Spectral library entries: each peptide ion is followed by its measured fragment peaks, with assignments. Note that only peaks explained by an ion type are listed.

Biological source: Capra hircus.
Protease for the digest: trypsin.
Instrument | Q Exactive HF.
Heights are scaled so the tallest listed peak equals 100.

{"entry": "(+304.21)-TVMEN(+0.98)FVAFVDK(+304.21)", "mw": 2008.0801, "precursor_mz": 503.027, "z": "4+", "mz_values": [102.055,104.053,191.118,219.114,219.149,227.067,235.108,245.076,247.144,263.103,376.117,406.257,433.209,451.315,477.330,487.313,505.326,566.342,608.367,636.366,665.413,765.409,812.475,862.420,880.433,883.520,1027.505,1126.589], "intensity_values": [27,85,14,13,25,10,56,7,11,31,7,82,6,74,16,36,95,100,5,47,28,40,15,6,51,10,50,7], "assignment": ["immonium E","immonium M","internal-AF-CO","internal-AF","internal-FV-CO","internal-EN(+0.98)-H2O","internal-N(+0.98)F-CO","internal-EN(+0.98)","internal-FV","internal-N(+0.98)F","internal-MEN(+0.98)","b1","internal-N(+0.98)FVA","y1","a2","b2-H2O","b2","y2","a3","b3","y3","b4","y4","b5-H2O","b5","y5","b6","b7"]}
Est. probability: 99%

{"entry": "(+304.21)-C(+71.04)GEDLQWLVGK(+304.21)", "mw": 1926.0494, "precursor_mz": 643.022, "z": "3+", "mz_values": [101.071,102.055,159.091,302.097,451.315,479.253,508.340,607.398,665.319,720.487,780.345,865.432,893.425,1021.484], "intensity_values": [16,11,100,5,25,17,45,25,10,7,55,6,21,50], "assignment": ["immonium Q","immonium E","immonium W","internal-GED","y1","b1","y2","y3","b3","y4","b4","a5","b5","b6"]}
Est. probability: 90%

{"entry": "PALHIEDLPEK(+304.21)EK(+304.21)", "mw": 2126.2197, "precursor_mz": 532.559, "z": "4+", "mz_values": [102.054,110.071,141.105,169.097,282.182,322.187,331.189,358.160,364.234,388.700,391.245,419.240,451.312,495.216,506.827,562.344,571.350,580.358,619.874,661.374,776.393,889.476], "intensity_values": [20,87,21,19,10,15,10,10,8,59,29,78,100,28,24,21,15,24,30,9,53,12], "assignment": ["immonium E","immonium H","a2","b2","b3","b6-H2O++","b6++","internal-IED","internal-LHI","b7++","a4","b4","y1","internal-HIED","y3++","y2-H2O","y4++","y2","y5++","b6","b7","b8"]}
Est. probability: 99%

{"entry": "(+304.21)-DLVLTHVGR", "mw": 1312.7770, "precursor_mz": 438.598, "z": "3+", "mz_values": [110.071,112.087,157.096,158.093,175.119,209.141,232.141,234.637,237.135,239.115,285.161,305.212,331.209,352.200,420.235,468.268,505.332,533.320,569.313,604.394,632.389,682.399], "intensity_values": [50,4,5,4,13,7,12,18,11,13,5,9,18,7,100,17,21,59,25,9,16,17], "assignment": ["immonium H","immonium R-NH3","internal-VG","y1-NH3","y1","internal-HV-CO","y2","y4++","internal-HV","internal-TH","y5++","intact tag","y3","internal-LTH","b1","y4","a2","b2","y5","a3","b3","y6"]}
Est. probability: 99%